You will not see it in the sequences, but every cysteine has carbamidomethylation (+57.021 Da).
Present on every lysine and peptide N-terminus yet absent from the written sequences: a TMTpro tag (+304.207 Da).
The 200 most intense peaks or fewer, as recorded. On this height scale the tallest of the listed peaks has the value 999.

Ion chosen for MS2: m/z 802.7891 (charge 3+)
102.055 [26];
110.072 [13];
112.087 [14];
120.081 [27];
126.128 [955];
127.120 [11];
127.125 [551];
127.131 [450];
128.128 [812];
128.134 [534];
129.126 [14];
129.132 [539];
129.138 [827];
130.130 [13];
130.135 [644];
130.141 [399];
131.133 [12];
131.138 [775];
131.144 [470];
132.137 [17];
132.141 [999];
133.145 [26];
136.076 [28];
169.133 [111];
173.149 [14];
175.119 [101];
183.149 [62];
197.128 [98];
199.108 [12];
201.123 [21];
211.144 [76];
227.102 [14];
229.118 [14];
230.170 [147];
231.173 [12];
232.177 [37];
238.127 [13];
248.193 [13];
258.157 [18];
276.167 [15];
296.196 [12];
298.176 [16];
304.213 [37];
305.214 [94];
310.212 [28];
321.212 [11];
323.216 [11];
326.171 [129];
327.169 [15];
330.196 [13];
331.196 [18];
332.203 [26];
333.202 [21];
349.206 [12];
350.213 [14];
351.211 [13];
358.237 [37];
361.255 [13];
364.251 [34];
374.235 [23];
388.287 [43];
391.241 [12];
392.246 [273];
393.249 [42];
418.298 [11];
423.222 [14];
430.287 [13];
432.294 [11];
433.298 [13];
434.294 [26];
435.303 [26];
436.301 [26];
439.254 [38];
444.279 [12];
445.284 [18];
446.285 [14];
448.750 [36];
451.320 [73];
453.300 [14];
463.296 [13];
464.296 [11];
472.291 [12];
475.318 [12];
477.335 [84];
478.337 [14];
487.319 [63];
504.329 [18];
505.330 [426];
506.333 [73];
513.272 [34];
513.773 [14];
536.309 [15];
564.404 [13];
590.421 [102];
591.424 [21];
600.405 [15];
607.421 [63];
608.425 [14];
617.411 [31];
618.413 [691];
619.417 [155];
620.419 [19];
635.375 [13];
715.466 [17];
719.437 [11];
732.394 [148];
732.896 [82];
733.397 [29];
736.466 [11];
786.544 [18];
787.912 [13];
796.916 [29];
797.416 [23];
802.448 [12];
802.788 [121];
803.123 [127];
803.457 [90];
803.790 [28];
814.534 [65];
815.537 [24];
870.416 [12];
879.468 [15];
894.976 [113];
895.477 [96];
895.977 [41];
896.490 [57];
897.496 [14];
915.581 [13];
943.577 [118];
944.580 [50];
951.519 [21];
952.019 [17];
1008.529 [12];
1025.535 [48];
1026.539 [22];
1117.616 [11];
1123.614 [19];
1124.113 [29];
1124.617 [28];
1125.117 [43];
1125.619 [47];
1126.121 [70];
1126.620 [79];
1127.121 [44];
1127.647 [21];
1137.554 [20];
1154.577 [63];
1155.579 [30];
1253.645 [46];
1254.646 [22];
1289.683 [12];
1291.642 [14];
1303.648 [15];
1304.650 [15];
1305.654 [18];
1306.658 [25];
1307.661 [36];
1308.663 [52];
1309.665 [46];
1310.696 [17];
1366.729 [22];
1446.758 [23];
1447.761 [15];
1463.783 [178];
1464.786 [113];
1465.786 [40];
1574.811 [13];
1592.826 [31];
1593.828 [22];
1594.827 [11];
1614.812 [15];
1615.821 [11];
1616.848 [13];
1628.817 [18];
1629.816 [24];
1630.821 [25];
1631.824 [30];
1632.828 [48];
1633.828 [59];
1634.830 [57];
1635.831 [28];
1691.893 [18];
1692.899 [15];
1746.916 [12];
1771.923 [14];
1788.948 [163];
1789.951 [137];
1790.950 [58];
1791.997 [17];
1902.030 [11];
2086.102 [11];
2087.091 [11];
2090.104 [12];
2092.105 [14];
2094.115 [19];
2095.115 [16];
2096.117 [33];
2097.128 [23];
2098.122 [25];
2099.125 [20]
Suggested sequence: SLLPVEPLVEECEKR (99%)
Modifications: only the fixed ones
Theoretical neutral mass: 2405.3485 Da
Share of listed intensity explained: 86%
Protein: Clathrin heavy chain 2 (CHC2, Q0WLB5)
Taxon: Arabidopsis thaliana
Measured neutral mass: 2405.345 Da
Residues whose order the peaks leave open: none
Peak assignments: 175.12 (y1); 607.42 (y2); 304.21 (y2++); 736.47 (y3); 448.75 (y4++); 1025.54 (y5); 513.27 (y5++); 1154.58 (y6); 1253.65 (y7); 1366.73 (y8); 1463.78 (y9); 732.39 (y9++); 1592.83 (y10); 796.92 (y10++); 1691.89 (y11); 1788.95 (y12); 894.98 (y12++); 1902.03 (y13); 951.52 (y13++); 392.25 (b1); 505.33 (b2); 618.41 (b3); 715.47 (b4); 814.53 (b5); 943.58 (b6); 719.44 (y3-NH3); 879.47 (y4-NH3); 1137.55 (y6-NH3); 1446.76 (y9-NH3); 1574.81 (y10-H2O); 787.91 (y10-H2O++); 1771.92 (y12-NH3); 487.32 (b2-H2O); 600.41 (b3-H2O); 364.25 (a1); 477.34 (a2); 590.42 (a3); 786.54 (a5); 915.58 (a6); 802.79 (precursor+++); 169.13 (internal PV-CO); 183.15 (internal LP-CO); 197.13 (internal PV); 199.11 (internal EP-CO); 201.12 (internal VE-CO); 211.14 (internal LP); 227.10 (internal EP); 229.12 (internal VE); 310.21 (internal LPV); 326.17 (internal PVE); 423.22 (internal PVEP); 439.25 (internal LPVE); 536.31 (internal PVEPL); 635.38 (internal PVEPLV); 102.06 (Imm-E); 112.09 (Imm-R-NH3); 305.21 (whole tag); 126.13 (reporter ion); 127.12 (reporter ion); 127.13 (reporter ion); 127.13 (reporter ion); 128.13 (reporter ion); 128.13 (reporter ion); 129.13 (reporter ion); 129.13 (reporter ion); 129.14 (reporter ion); 130.13 (reporter ion); 130.14 (reporter ion); 130.14 (reporter ion); 131.13 (reporter ion); 131.14 (reporter ion); 131.14 (reporter ion); 132.14 (reporter ion); 132.14 (reporter ion); 133.15 (reporter ion); 393.25 (b1 M+1); 478.34 (a2 M+1); 506.33 (b2 M+1); 513.77 (y5++ M+1); 591.42 (a3 M+1); 608.43 (y2 M+1); 619.42 (b3 M+1); 620.42 (b3 M+2); 732.90 (y9++ M+1); 733.40 (y9++ M+2); 797.42 (y10++ M+1); 803.12 (precursor+++ M+1); 803.46 (precursor+++ M+2); 803.79 (precursor+++ M+3); 815.54 (b5 M+1); 895.48 (y12++ M+1); 895.98 (y12++ M+2); 944.58 (b6 M+1); 952.02 (y13++ M+1); 1026.54 (y5 M+1); 1155.58 (y6 M+1); 1254.65 (y7 M+1); 1447.76 (y9-NH3 M+1); 1464.79 (y9 M+1); 1465.79 (y9 M+2); 1593.83 (y10 M+1); 1594.83 (y10 M+2); 1692.90 (y11 M+1); 1789.95 (y12 M+1); 1790.95 (y12 M+2)

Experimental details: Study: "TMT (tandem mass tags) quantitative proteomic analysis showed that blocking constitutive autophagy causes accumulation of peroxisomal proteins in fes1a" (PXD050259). This one is from Arabidopsis thaliana. Experimental condition: material: seedlings; medium: MS solid medium. Protease for the digest: trypsin. Peptides were fragmented with HCD and the spectra were recorded on Q Exactive HF.